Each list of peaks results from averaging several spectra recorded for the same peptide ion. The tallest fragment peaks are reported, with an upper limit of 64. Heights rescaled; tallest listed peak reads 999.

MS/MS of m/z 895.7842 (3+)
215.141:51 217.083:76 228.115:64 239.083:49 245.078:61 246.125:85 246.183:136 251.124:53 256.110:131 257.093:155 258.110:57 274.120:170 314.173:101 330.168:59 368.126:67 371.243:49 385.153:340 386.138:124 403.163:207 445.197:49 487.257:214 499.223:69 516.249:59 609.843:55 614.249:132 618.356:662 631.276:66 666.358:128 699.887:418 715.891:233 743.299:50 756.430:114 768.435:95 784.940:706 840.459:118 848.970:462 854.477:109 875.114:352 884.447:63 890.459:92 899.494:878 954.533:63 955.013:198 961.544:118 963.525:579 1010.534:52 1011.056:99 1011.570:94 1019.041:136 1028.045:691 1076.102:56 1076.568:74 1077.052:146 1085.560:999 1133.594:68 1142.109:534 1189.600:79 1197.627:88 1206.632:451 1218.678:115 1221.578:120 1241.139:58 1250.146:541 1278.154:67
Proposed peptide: WSELDEQTQGLYPQQNLRQPVR (confidence 99%)
Modified residues: none
Matched intensity: 75%
Matched peaks: internal-SE = 217.083, internal-DE = 245.078, a_2 = 246.125, b_2-H2O = 256.110, internal-EQ = 258.110, b_2 = 274.120, internal-SEL = 330.168, y_3 = 371.243, b_3-H2O = 385.153, b_3 = 403.163, internal-SELD = 445.197, b_4 = 516.249, y_10-NH3++ = 609.843, y_10++ = 618.356, b_5 = 631.276, y_11++ = 699.887, y_12++ = 756.430, y_13++ = 784.940, y_14-NH3++ = 840.459, y_14++ = 848.970, y_15++ = 899.494, y_16-NH3++ = 955.013, y_16++ = 963.525, y_17-H2O++ = 1019.041, y_17++ = 1028.045, y_18-NH3++ = 1077.052, y_18++ = 1085.560, y_19-NH3++ = 1133.594, y_19++ = 1142.109, y_20-H2O++ = 1197.627, y_20++ = 1206.632, y_10-NH3 = 1218.678, y_21-H2O++ = 1241.139, y_21++ = 1250.146

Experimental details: Taxonomy: Escherichia coli. Fragmentation method: HCD.